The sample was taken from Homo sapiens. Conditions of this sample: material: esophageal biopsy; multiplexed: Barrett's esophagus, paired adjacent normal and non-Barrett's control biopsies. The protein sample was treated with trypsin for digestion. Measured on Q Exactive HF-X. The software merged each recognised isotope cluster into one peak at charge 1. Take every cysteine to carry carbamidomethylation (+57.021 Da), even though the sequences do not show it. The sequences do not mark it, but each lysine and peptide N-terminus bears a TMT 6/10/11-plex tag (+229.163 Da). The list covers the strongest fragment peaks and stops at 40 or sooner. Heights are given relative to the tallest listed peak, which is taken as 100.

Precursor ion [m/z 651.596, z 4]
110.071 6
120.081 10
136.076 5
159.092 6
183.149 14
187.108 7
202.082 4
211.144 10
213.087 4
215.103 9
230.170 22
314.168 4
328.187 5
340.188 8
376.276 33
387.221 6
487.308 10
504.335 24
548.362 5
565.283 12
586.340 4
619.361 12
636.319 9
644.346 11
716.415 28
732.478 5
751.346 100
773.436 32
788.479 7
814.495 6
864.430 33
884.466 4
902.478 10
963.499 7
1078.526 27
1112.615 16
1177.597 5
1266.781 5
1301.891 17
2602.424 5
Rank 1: DGYADIVDVLNSPLEGPDQK [99%]
Elemental formula: C109[13C]8H185N25[15N]2O39
Bond coverage: 14 of 19
Neutral mass: 2602.355 Da
Order not shown by the fragments: D1-Y3, L10-S12, P13-L14
Ion assignments: 136.076 immonium Y, 183.149 int(PL-CO), 187.108 int(VD-CO), 202.082 int(NS), 211.144 int(PL), 213.087 int(PD), 215.103 int(VD), 230.170 whole tag, 328.187 int(DIV), 340.188 int(PLE), 376.276 y1, 387.221 y5^2, 487.308 y2-NH3, 504.335 y2, 565.283 b3, 619.361 y3, 636.319 b4, 716.415 y4, 751.346 b5, 773.436 y5, 864.430 b6, 884.466 y6-H2O, 902.478 y6, 963.499 b7, 1078.526 b8, 1112.615 y8, 1177.597 b9